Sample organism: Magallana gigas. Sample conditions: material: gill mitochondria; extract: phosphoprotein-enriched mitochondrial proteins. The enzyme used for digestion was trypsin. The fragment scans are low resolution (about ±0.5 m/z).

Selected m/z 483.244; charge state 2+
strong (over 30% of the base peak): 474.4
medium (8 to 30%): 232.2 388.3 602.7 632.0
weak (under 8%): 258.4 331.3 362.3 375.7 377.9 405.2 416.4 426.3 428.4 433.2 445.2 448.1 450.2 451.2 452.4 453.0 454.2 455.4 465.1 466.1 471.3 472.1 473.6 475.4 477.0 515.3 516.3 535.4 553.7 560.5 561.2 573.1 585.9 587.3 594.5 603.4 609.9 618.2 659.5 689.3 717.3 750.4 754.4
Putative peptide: QSYAQGVGR, secure
PTMs: none | Formula: C40H64N14O14 | Calculated monoisotopic mass: 964.4726 Da | Measured neutral mass: 964.473 Da
Peak annotations:
232.2: y2
388.3: y4
516.3: y5
587.3: y6
750.4: y7
433.2: b4-17
561.2: b5-17
618.2: b6-17
717.3: b7-17
474.4: p-18^2+